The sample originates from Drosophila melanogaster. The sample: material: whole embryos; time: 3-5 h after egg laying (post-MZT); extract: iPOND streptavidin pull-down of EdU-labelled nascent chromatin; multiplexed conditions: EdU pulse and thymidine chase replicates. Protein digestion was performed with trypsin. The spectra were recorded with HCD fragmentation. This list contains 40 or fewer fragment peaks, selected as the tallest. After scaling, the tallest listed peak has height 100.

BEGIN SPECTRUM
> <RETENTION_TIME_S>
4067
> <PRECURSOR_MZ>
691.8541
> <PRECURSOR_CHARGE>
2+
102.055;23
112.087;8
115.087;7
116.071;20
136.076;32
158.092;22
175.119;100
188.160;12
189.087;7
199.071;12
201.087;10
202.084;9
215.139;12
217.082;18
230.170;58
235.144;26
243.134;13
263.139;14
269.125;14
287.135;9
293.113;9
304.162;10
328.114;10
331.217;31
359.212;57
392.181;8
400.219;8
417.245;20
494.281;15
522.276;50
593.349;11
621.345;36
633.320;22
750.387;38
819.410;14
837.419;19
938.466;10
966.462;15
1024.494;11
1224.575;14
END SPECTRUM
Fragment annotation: 175.12 is y1; 304.16 is y2; 417.25 is y3; 633.32 is y5; 1024.49 is y8; 359.21 is b1; 522.28 is b2; 621.35 is b3; 750.39 is b4; 837.42 is b5; 966.46 is b6; 158.09 is y1-17; 287.14 is y2-17; 400.22 is y3-17; 819.41 is b5-18; 331.22 is a1; 494.28 is a2; 593.35 is a3; 938.47 is a6; 189.09 is internal ES-28; 199.07 is internal ES-18; 215.14 is internal EL-28; 217.08 is internal ES; 235.14 is internal YV-28; 243.13 is internal EL; 263.14 is internal YV; 392.18 is internal YVE; 102.06 is Imm-E; 112.09 is Imm-R-17; 136.08 is Imm-Y; 230.17 is intact tag
Potential peptides:
1. [+229.1629]-EYVESELER [99%]
Mods: a TMT 6/10/11-plex tag on the N-terminus | Chemical formula: C57[13C]4H96N13[15N]O22 | Calculated monoisotopic mass: 1381.6928 Da | Precursor error: +0.6 ppm | Backbone bonds with an ion: 8 of 8 | Species: Drosophila melanogaster | Measured neutral mass: 1381.694 Da | Order not shown by the fragments: none